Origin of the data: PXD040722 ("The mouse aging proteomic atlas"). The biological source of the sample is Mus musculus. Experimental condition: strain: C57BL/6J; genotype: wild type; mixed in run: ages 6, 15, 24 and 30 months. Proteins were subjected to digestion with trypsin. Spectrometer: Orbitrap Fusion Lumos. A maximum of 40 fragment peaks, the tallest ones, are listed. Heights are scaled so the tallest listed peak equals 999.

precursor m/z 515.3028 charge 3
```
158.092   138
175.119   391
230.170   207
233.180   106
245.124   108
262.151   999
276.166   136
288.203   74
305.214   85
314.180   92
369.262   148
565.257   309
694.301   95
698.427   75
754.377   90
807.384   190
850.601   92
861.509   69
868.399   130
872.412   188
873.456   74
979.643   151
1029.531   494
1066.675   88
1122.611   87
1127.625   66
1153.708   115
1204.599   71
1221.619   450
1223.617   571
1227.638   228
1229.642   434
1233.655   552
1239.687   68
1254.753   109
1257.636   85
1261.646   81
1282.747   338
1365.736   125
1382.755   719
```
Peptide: [+304.2071]-K[+304.2071]LESSESR - very strong
Modifications: a TMTpro tag on the N-terminus and a TMTpro tag on K1
Calculated mass: 1542.8863 Da
Share of listed intensity explained: 39%
Cleavages seen: 7 of 7
Source protein: Prelamin-A/C (Lmna, P48678)
Stretches of unproven order: none
Fragment assignments:
```
158.092   138 <y1-17>
175.119   391 <y1>
230.170   207 <unassigned>
233.180   106 <unassigned>
245.124   108 <y2-17>
262.151   999 <y2>
276.166   136 <unassigned>
288.203   74 <unassigned>
305.214   85 <cleaved tag>
314.180   92 <unassigned>
369.262   148 <b1^2>
565.257   309 <y5>
694.301   95 <y6>
698.427   75 <unassigned>
754.377   90 <unassigned>
807.384   190 <y7>
850.601   92 <b2>
861.509   69 <unassigned>
868.399   130 <unassigned>
872.412   188 <unassigned>
873.456   74 <unassigned>
979.643   151 <b3>
1029.531   494 <unassigned>
1066.675   88 <b4>
1122.611   87 <unassigned>
1127.625   66 <unassigned>
1153.708   115 <b5>
1204.599   71 <unassigned>
1221.619   450 <unassigned>
1223.617   571 <unassigned>
1227.638   228 <unassigned>
1229.642   434 <unassigned>
1233.655   552 <unassigned>
1239.687   68 <unassigned>
1254.753   109 <a6>
1257.636   85 <unassigned>
1261.646   81 <unassigned>
1282.747   338 <b6>
1365.736   125 <unassigned>
1382.755   719 <unassigned>
```